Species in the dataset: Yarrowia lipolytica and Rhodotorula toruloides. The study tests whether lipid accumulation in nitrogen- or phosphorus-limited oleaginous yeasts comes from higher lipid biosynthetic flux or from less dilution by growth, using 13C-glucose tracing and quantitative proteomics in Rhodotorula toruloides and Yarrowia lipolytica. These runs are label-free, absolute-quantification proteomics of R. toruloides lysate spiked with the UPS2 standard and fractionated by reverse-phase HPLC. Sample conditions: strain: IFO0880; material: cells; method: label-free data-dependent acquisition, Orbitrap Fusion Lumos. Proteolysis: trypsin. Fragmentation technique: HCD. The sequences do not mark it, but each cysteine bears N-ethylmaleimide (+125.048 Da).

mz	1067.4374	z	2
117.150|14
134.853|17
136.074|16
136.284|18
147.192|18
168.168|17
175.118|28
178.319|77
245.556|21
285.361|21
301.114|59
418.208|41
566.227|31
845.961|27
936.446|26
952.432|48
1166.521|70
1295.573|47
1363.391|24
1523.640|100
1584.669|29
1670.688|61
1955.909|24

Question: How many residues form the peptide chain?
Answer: It has 16 residues.

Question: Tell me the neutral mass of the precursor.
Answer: The expression (m/z − 1.00728) × 2 evaluates to 2132.860 Da.

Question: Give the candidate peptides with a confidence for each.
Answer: GNEYFCEVDEEYIQDR
Estimated probability: 0.99

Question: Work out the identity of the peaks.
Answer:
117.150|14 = n/a
134.853|17 = n/a
136.074|16 = imm Y
136.284|18 = n/a
147.192|18 = n/a
168.168|17 = n/a
175.118|28 = y1
178.319|77 = n/a
245.556|21 = n/a
285.361|21 = n/a
301.114|59 = b3
418.208|41 = y3
566.227|31 = n/a
845.961|27 = n/a
936.446|26 = n/a
952.432|48 = y7
1166.521|70 = y9
1295.573|47 = y10
1363.391|24 = n/a
1523.640|100 = y11
1584.669|29 = n/a
1670.688|61 = y12
1955.909|24 = n/a

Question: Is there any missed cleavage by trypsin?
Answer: No, none.

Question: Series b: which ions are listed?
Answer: b3.

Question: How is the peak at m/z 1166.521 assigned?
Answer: Ion y9 is the peak at m/z 1166.521: the last 9 residues (VDEEYIQDR), charge 1+.

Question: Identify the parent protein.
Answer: Casein kinase II subunit beta (Rt10032_c02g0989, A0A511K9G4, Rhodotorula toruloides), residues 35 to 50; it is shared, with other genes numbering 2.